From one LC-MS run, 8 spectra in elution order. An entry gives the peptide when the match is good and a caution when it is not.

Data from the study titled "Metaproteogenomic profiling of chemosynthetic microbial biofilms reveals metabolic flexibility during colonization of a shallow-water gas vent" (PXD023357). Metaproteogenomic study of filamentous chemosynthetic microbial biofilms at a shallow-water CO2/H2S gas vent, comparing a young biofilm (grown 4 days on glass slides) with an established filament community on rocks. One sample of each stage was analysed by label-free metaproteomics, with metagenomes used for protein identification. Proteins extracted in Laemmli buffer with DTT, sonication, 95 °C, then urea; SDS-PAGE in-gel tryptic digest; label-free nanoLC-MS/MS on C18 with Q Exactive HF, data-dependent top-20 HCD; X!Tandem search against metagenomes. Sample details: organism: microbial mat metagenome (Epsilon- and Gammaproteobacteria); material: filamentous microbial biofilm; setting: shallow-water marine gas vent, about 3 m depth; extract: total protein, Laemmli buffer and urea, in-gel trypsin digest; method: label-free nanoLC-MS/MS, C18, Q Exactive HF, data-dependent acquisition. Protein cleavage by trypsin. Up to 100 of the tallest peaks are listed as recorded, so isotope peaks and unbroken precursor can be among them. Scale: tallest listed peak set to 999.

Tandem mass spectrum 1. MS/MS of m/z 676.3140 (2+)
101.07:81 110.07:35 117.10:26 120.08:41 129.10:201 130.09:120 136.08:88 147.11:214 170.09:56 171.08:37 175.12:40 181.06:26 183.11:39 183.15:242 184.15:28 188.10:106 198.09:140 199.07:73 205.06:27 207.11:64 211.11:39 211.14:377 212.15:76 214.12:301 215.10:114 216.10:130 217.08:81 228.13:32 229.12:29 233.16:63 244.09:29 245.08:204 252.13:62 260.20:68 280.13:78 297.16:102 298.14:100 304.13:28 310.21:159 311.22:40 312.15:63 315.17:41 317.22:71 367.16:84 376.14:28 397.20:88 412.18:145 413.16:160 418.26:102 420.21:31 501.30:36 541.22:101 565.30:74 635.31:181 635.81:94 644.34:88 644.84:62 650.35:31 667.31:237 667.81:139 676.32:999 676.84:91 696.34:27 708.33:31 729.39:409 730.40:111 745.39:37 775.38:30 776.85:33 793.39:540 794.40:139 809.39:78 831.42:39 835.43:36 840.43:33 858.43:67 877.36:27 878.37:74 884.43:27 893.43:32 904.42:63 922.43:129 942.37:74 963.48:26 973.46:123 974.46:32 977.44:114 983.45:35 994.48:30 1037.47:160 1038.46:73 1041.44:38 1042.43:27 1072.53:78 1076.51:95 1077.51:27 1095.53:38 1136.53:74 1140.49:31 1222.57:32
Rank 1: QSVDQ[+0.9840]PMM[+15.9949]TGIK 0.95
Modified residues: deamidation on Q5 and oxidation on M8 | Molecular formula: C55H94N14O21S2 | Theoretical neutral mass: 1350.6159 Da | Precursor error: -1.8 ppm | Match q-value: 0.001
Ions assigned:
a1: 101.07
y1-H2O: 129.10
y1-NH3: 130.09
y1: 147.11
a2: 188.10
b2-H2O: 198.09
b2-NH3: 199.07
b2: 216.10
y2: 260.20
b3-H2O: 297.16
b3-NH3: 298.14
b3: 315.17
y3: 317.22
internal-PMM[+15.9949]: 376.14
y7^2: 397.20
b4-H2O: 412.18
b4-NH3: 413.16
y4: 418.26
y5-CH4SO: 501.30
b5-H2O: 541.22
y5: 565.30
precursor-H2O^2: 667.31
precursor-H2O^2+i: 667.81
y6: 696.34
y7-CH4SO: 729.39
y7-CH4SO+i: 730.40
y7-H2O: 775.38
y7: 793.39
y7+i: 794.40
y8-CH4SO: 858.43
y8-H2O: 904.42
y8: 922.43
y9-CH4SO: 973.46
y9-CH4SO+i: 974.46
y9: 1037.47
y9+i: 1038.46
y10-CH4SO: 1072.53
y10: 1136.53

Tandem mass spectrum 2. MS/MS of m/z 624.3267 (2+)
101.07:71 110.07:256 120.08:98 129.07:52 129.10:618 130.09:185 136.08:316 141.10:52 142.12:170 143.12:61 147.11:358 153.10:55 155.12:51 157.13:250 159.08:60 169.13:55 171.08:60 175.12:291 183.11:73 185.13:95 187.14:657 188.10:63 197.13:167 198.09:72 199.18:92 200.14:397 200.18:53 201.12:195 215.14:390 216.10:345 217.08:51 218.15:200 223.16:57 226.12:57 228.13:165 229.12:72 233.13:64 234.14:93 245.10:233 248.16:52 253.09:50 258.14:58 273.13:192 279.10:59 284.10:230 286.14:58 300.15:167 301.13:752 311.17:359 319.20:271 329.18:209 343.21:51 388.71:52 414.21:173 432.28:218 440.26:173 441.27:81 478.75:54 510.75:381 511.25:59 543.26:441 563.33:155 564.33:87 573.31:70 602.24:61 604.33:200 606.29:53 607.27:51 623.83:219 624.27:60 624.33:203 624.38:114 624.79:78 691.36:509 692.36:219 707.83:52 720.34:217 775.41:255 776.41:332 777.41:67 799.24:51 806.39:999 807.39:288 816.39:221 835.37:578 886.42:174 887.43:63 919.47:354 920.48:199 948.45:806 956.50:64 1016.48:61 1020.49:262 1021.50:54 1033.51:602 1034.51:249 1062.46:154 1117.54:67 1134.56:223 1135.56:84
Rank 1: ITNLDSGDITAK 0.99
Modified residues: none | Molecular formula: C52H90N14O21 | Theoretical neutral mass: 1246.6405 Da | Precursor error: -1.3 ppm | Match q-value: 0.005 | Peptide ends: one end was not made by the enzyme
Ions assigned:
y1-H2O: 129.10
y1-NH3: 130.09
y1: 147.11
a2: 187.14
b2-H2O: 197.13
y2-H2O: 200.14
y2-NH3: 201.12
b2: 215.14
y2: 218.15
internal-GDI: 286.14
b3-H2O: 311.17
y3: 319.20
b3: 329.18
y4: 432.28
y6: 604.33
precursor^2: 624.33
y7: 691.36
y7+i: 692.36
y8: 806.39
y8+i: 807.39
y9: 919.47
y9+i: 920.48
y10-NH3: 1016.48
y10: 1033.51
y10+i: 1034.51
y11-NH3: 1117.54
y11: 1134.56
y11+i: 1135.56

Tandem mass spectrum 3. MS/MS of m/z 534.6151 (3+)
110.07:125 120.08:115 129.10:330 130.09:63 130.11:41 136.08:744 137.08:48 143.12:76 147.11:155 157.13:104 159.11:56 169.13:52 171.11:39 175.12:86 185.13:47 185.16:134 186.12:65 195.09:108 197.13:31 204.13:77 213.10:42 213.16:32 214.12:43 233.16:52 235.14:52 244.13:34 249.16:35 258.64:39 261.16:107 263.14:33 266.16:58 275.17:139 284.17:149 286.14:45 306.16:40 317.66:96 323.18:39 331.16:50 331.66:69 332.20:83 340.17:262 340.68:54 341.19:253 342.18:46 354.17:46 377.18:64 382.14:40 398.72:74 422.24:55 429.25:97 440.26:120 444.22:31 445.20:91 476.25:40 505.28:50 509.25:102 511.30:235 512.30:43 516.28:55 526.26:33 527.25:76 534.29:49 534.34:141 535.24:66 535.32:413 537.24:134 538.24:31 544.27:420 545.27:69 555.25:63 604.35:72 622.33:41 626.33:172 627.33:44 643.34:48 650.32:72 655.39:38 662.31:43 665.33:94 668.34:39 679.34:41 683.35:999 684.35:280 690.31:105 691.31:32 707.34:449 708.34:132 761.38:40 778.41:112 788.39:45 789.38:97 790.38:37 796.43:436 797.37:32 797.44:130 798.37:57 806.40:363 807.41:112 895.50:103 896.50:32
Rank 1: SDKNVYVIGDAVGHK 0.99
Modified residues: none | Molecular formula: C70H112N20O23 | Theoretical neutral mass: 1600.8209 Da | Precursor error: +1.6 ppm | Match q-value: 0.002 | Peptide ends: one end was not made by the enzyme
Ions assigned:
H immonium: 110.07
y1-H2O: 129.10
y1-NH3: 130.09
y1-H2O+i: 130.11
Y immonium: 136.08
Y immonium+i: 137.08
internal-IG-CO: 143.12
y1: 147.11
internal-IG: 171.11
internal-VI-CO: 185.16
internal-NV-CO: 186.12
internal-GH: 195.09
internal-VI: 213.16
internal-NV: 214.12
internal-VY-CO: 235.14
internal-DK: 244.13
internal-VY: 263.14
y2-H2O: 266.16
y2: 284.17
internal-IGD: 286.14
y3-H2O: 323.18
b3: 331.16
y3: 341.19
y7^2: 342.18
b6^2: 354.17
internal-NVY: 377.18
y8^2: 398.72
y4: 440.26
b4: 445.20
internal-NVYV: 476.25
internal-KNVY: 505.28
y5: 511.30
y5+i: 512.30
a5: 516.28
b5-H2O: 526.26
b5-NH3: 527.25
b5: 544.27
b5+i: 545.27
y6: 626.33
y6+i: 627.33
y7-H2O: 665.33
a6: 679.34
y7: 683.35
y7+i: 684.35
b6-NH3: 690.31
b6-NH3+i: 691.31
b6: 707.34
b6+i: 708.34
y8-H2O: 778.41
b7-H2O: 788.39
b7-NH3: 789.38
b7-NH3+i: 790.38
y8: 796.43
y8+i: 797.44
b7: 806.40
b7+i: 807.41
y9: 895.50
y9+i: 896.50

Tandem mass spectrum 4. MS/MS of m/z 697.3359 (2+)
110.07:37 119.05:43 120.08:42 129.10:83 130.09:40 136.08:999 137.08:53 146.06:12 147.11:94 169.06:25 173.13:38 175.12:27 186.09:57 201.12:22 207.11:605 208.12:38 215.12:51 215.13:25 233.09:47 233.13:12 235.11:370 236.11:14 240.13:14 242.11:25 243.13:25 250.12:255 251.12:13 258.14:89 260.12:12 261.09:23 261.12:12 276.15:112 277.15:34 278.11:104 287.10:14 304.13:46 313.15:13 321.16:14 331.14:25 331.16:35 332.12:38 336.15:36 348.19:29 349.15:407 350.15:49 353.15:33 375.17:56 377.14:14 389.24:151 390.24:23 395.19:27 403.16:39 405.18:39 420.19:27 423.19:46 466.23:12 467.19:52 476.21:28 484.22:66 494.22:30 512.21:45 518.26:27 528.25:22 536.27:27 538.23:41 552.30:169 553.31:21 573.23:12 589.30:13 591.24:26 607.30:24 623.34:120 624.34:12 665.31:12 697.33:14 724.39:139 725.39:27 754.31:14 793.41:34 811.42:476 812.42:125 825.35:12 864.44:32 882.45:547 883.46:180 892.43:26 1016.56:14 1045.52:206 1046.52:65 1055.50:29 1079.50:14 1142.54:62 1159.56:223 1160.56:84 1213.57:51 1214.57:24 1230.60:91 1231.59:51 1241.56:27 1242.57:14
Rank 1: unknown

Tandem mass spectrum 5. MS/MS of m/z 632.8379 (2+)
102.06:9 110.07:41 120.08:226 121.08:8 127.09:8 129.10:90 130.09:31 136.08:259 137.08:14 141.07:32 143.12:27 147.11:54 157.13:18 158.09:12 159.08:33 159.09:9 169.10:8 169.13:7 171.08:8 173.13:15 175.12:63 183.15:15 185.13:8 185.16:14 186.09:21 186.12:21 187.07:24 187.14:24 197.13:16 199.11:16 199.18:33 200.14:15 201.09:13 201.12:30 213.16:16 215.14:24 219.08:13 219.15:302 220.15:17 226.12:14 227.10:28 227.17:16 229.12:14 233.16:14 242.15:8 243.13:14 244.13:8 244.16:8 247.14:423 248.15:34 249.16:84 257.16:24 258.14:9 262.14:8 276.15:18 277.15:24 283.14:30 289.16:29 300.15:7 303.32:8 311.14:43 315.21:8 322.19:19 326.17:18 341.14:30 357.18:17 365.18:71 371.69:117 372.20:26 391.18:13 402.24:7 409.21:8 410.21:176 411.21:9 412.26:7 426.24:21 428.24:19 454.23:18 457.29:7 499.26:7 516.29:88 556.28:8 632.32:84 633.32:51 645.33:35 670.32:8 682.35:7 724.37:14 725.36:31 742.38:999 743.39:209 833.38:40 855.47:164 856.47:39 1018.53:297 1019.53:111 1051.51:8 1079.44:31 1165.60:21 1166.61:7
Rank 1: VFYLPE[+14.0157]NVGGR 0.25
Ions assigned:
F immonium: 120.08
F immonium+i: 121.08
Y immonium: 136.08
Y immonium+i: 137.08
y1-NH3: 158.09
y1: 175.12
a2: 219.15
a2+i: 220.15
b2: 247.14
b2+i: 248.15
internal-YL-CO: 249.16
internal-YL: 277.15
internal-FY-CO: 283.14
y3: 289.16
internal-FY: 311.14
internal-E[+14.0157]NV: 357.18
y7^2: 371.69
y7^2+i: 372.20
b3: 410.21
b3+i: 411.21
y8^2: 428.24
internal-PE[+14.0157]NV: 454.23
y6: 645.33
y7-H2O: 724.37
y7-NH3: 725.36
y7: 742.38
y7+i: 743.39
y8: 855.47
y8+i: 856.47
y9: 1018.53
y9+i: 1019.53
y10: 1165.60

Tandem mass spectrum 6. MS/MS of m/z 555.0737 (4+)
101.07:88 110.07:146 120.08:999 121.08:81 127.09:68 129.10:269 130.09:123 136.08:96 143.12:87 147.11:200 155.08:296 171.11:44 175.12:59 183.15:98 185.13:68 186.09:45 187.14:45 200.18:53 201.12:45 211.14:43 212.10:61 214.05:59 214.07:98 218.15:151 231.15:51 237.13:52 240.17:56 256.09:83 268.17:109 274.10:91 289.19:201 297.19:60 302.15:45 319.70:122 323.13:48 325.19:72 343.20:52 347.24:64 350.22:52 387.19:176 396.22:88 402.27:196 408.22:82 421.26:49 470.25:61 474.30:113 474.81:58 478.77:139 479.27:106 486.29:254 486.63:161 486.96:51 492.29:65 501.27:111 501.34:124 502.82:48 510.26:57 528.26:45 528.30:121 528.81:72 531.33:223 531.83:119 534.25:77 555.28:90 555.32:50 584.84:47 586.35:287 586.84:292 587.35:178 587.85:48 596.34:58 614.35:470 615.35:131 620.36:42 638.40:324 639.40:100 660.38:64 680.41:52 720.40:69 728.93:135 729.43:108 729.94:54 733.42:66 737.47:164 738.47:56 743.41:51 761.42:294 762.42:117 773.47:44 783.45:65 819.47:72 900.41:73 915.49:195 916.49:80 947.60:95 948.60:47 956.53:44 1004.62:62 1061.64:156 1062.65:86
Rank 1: KVN[+0.9840]SAIFPGLQGGPLVHVIAAK 0.95
Modified residues: deamidation on N3 | Molecular formula: C103H169N27O27 | Theoretical neutral mass: 2216.2681 Da | Precursor error: -1.1 ppm | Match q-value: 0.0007
Ions assigned:
Q immonium: 101.07
H immonium: 110.07
F immonium: 120.08
F immonium+i: 121.08
internal-PG-CO: 127.09
y1-H2O: 129.10
y1-NH3: 130.09
internal-GL-CO: 143.12
y1: 147.11
internal-PG: 155.08
internal-GL: 171.11
internal-AI: 185.13
internal-QG: 186.09
a2: 200.18
y2-NH3: 201.12
b2-NH3: 211.14
internal-GGP: 212.10
y2: 218.15
internal-VH: 237.13
internal-N[+0.9840]SA-H2O: 256.09
internal-PGL: 268.17
internal-N[+0.9840]SA: 274.10
y3: 289.19
internal-FPG: 302.15
y6^2: 319.70
b3-H2O: 325.19
b3: 343.20
internal-LVH: 350.22
internal-N[+0.9840]SAI: 387.19
internal-PGLQ: 396.22
y4: 402.27
internal-HVIA: 421.26
y9^2: 474.30
y9^2+i: 474.81
y15^3: 486.29
y15^3+i: 486.63
y15^3+2i: 486.96
b5: 501.27
y5: 501.34
y10^2: 502.82
internal-PGLQGG: 510.26
y11^2: 531.33
y11^2+i: 531.83
a6: 586.35
y12-NH3^2: 586.84
y12-NH3^2+i: 587.35
y12-NH3^2+2i: 587.85
b6-H2O: 596.34
b6: 614.35
b6+i: 615.35
y6: 638.40
y6+i: 639.40
y14^2: 680.41
y15^2: 728.93
y15^2+i: 729.43
y15^2+2i: 729.94
a7: 733.42
y7: 737.47
y7+i: 738.47
b7-H2O: 743.41
b7: 761.42
b7+i: 762.42
b9: 915.49
b9+i: 916.49
y9: 947.60
y9+i: 948.60
b19-NH3^2: 956.53
y10: 1004.62
y11: 1061.64
y11+i: 1062.65

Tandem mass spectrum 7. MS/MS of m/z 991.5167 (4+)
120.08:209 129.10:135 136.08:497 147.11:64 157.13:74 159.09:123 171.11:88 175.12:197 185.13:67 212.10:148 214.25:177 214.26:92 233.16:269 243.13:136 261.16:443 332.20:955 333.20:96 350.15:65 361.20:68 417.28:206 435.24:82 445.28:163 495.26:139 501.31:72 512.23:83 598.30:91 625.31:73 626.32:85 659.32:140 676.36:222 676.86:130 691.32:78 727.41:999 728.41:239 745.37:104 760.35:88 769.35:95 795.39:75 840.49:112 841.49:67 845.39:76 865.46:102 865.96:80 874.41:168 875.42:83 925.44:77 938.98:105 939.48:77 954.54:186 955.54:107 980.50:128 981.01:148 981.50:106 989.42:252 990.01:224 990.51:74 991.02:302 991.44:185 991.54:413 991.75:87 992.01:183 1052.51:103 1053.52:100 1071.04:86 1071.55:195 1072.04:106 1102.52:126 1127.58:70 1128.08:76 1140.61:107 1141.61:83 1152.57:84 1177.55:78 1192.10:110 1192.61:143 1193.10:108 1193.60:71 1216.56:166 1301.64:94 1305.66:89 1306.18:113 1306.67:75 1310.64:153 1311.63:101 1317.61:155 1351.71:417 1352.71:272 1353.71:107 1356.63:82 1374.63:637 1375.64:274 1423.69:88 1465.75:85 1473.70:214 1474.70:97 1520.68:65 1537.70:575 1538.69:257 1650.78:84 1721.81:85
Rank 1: AVVGKPERPTPIFSSYM[+15.9949]TYLELNPNWNIPENLVR isolated at M+2 0.90
Modified residues: oxidation on M17 | Molecular formula: C181H278N46O52S | Theoretical neutral mass: 3960.0244 Da | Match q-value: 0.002
Ions assigned:
F immonium: 120.08
Y immonium: 136.08
W immonium: 159.09
b2: 171.11
y1: 175.12
b7-H2O^2: 332.20
y4: 501.31
internal-NPNW: 512.23
internal-PNWNI: 625.31
y11^2: 676.36
y11^2+i: 676.86
y6: 727.41
y6+i: 728.41
y7: 840.49
y7+i: 841.49
b16^2: 865.46
b16^2+i: 865.96
b17^2: 938.98
b17^2+i: 939.48
y8: 954.54
b18-H2O^2: 980.50
b18-H2O^2+i: 981.01
b18-H2O^2+2i: 981.50
b19^2: 1071.04
b19^2+i: 1071.55
b19^2+2i: 1072.04
b20^2: 1127.58
b20^2+i: 1128.08
y9: 1140.61
y9+i: 1141.61
b21^2: 1192.10
b21^2+i: 1192.61
b21^2+2i: 1193.10
b21^2+3i: 1193.60
b23^2: 1305.66
y11: 1351.71
y11+i: 1352.71
y11+2i: 1353.71
y12: 1465.75

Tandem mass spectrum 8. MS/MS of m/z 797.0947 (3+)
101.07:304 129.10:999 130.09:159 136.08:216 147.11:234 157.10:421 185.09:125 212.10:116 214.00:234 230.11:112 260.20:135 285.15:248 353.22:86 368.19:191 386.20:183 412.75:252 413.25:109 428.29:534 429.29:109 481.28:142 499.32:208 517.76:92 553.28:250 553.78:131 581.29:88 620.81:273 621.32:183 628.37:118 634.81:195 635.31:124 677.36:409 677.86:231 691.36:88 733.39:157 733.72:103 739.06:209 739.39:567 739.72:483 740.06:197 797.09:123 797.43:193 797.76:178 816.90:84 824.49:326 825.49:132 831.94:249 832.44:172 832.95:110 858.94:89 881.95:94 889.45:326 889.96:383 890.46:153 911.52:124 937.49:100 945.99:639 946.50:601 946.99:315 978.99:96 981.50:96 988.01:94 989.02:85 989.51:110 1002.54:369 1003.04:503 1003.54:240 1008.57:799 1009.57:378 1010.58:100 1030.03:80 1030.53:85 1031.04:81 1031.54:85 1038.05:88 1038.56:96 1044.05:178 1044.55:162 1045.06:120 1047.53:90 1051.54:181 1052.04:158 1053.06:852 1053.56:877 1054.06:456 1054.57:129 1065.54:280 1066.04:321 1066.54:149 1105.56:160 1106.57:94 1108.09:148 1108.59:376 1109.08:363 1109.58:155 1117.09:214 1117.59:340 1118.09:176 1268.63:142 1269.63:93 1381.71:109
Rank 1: no peptide assigned